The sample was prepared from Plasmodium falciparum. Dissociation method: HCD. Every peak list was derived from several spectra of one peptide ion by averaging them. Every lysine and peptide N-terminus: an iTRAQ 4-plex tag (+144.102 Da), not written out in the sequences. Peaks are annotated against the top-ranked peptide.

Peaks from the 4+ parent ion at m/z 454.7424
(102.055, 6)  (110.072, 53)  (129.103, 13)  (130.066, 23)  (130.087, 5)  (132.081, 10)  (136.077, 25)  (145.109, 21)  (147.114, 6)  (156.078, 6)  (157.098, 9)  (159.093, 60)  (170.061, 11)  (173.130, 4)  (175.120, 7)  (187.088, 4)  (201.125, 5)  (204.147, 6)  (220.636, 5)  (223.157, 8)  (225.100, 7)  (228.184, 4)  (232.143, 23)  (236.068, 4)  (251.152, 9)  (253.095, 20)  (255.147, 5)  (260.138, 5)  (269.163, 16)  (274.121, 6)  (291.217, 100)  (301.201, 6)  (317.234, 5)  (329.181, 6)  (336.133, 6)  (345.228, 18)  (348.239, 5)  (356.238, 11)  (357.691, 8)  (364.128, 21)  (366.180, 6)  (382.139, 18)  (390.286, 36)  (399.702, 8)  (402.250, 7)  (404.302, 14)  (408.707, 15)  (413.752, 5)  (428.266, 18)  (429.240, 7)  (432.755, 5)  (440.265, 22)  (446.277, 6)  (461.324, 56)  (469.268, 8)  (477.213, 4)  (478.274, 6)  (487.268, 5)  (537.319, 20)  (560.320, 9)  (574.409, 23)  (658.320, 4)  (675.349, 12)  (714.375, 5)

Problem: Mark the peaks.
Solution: 102.055 -> Imm-E; 110.072 -> Imm-H; 145.109 -> whole tag; 159.093 -> Imm-W; 204.147 -> a1+; 223.157 -> HL-CO internal; 225.100 -> DH-CO internal; 232.143 -> b1+; 251.152 -> HL internal; 253.095 -> DH internal; 291.217 -> y1+; 317.234 -> a2+; 329.181 -> LTN internal; 345.228 -> b2+; 356.238 -> y5++; 364.128 -> EDH-H2O internal; 366.180 -> DHL internal; 382.139 -> EDH internal; 390.286 -> y2+; 413.752 -> y6++; 428.266 -> b3-H2O+; 446.277 -> b3+; 461.324 -> y3+; 469.268 -> y7-H2O++; 478.274 -> y7++; 560.320 -> b4+; 574.409 -> y4+; 658.320 -> b5-NH3+; 675.349 -> b5+

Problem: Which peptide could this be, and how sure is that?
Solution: SLTNDWEDHLAVK 0.99